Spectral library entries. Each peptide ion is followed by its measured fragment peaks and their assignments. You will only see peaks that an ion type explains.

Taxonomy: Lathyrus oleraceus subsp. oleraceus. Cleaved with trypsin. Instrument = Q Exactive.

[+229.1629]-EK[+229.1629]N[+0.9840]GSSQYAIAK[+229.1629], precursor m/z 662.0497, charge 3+
1984.130 / 209 = precursor, 1424.745 / 117 = b9, 1353.692 / 226 = b8, 1325.707 / 149 = a8, 1190.640 / 431 = b7, 1172.627 / 62 = b7-H2O, 1162.644 / 311 = a7, 1153.638 / 61 = y9, 1062.587 / 57 = b6, 905.528 / 28 = y6-NH3
831.497 / 1000 = b3, 794.497 / 98 = y5, 716.469 / 50 = b2, 688.475 / 67 = a2, 631.433 / 182 = y4, 560.396 / 190 = y3, 447.313 / 406 = y2, 444.763 / 34 = b4²⁺, 376.275 / 275 = y1, 359.212 / 115 = b1
331.218 / 32 = a1, 230.170 / 475 = cleaved tag, 136.076 / 67 = imm(Y)
Confidence: 0.99

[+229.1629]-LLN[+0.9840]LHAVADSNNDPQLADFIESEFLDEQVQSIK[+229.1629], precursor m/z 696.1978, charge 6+
1832.938 / 90 = b15, 1815.909 / 79 = b15-NH3, 1607.822 / 619 = b13, 1590.799 / 259 = b13-NH3, 1492.797 / 106 = b12, 1475.766 / 36 = b12-NH3, 1378.757 / 96 = b11, 1360.744 / 79 = b11-H2O, 1264.709 / 92 = b10, 1177.674 / 455 = b9
1062.654 / 232 = b8, 991.616 / 410 = b7, 963.617 / 130 = a7, 892.545 / 1000 = b6, 864.547 / 87 = a6, 821.508 / 958 = b5, 803.519 / 104 = y5, 795.409 / 36 = b13-H2O²⁺, 793.511 / 170 = a5, 704.450 / 303 = y4
687.422 / 138 = y4-NH3, 686.442 / 146 = y4-H2O, 684.449 / 490 = b4, 672.333 / 55 = internal-PQLADF, 576.392 / 552 = y3, 571.365 / 605 = b3, 525.266 / 149 = internal-PQLAD, 489.360 / 254 = y2, 456.338 / 50 = b2, 410.239 / 47 = internal-PQLA
376.275 / 694 = y1, 376.186 / 91 = internal-DFI, 373.135 / 111 = internal-DEQ, 364.149 / 44 = internal-SEF, 343.254 / 52 = b1, 339.202 / 66 = internal-PQL, 322.190 / 34 = internal-LHA, 300.155 / 54 = internal-LAD, 261.160 / 49 = internal-FI, 258.108 / 43 = internal-EQ
251.150 / 39 = internal-LH, 245.077 / 133 = internal-DE, 243.135 / 37 = internal-IE, 240.098 / 60 = internal-EQ-H2O, 233.165 / 112 = internal-FI-CO, 230.170 / 186 = cleaved tag, 229.118 / 81 = internal-LN[+0.9840], 228.134 / 35 = internal-QV, 226.118 / 277 = internal-PQ, 217.082 / 146 = internal-ES
199.071 / 65 = internal-ES-H2O, 198.123 / 45 = internal-PQ-CO, 120.081 / 564 = imm(F), 110.072 / 320 = imm(H)
Confidence: 0.99

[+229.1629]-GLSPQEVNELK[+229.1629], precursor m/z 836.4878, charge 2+
1671.964 / 388 = precursor, 1272.703 / 54 = y9, 1185.667 / 252 = y8, 1183.612 / 120 = b9, 1155.617 / 41 = a9, 1088.615 / 31 = y7, 1054.573 / 140 = b8, 960.556 / 76 = y6, 940.527 / 113 = b7, 912.537 / 37 = a7
841.462 / 280 = b6, 831.513 / 130 = y5, 827.978 / 39 = precursor-NH3²⁺, 813.466 / 127 = a6, 732.445 / 213 = y4, 715.418 / 31 = y4-NH3, 712.419 / 156 = b5, 697.314 / 41 = internal-PQEVNE, 684.425 / 96 = a5, 618.401 / 124 = y3
600.389 / 32 = y3-H2O, 489.360 / 223 = y2, 487.308 / 503 = b3, 469.297 / 50 = b3-H2O, 459.313 / 210 = a3, 454.230 / 51 = internal-PQEV, 442.194 / 30 = internal-SPQE, 400.276 / 381 = b2, 376.275 / 407 = y1, 372.281 / 290 = a2
355.161 / 148 = internal-PQE, 287.191 / 386 = b1, 259.197 / 81 = a1, 230.170 / 1000 = cleaved tag
Confidence: 0.99

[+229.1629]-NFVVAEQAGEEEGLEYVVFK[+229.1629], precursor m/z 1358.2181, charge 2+
1088.592 / 93 = b8, 1017.561 / 164 = b7, 1013.582 / 57 = y6, 889.499 / 260 = b6, 884.546 / 57 = y5, 760.456 / 228 = b5, 721.483 / 93 = y4, 689.418 / 662 = b4, 661.426 / 78 = a4, 622.411 / 222 = y3
590.350 / 1000 = b3, 562.355 / 290 = a3, 523.343 / 346 = y2, 491.282 / 787 = b2, 463.287 / 315 = a2, 376.275 / 280 = y1, 344.213 / 561 = b1, 316.218 / 91 = a1, 316.114 / 36 = internal-GEE, 300.155 / 44 = internal-VAE
282.145 / 36 = internal-VAE-H2O, 259.092 / 36 = internal-EE, 258.108 / 62 = internal-EQ, 241.082 / 57 = internal-EE-H2O, 240.097 / 32 = internal-EQ-H2O, 230.170 / 537 = cleaved tag, 187.071 / 58 = internal-GE, 136.076 / 24 = imm(Y)
Confidence: 0.99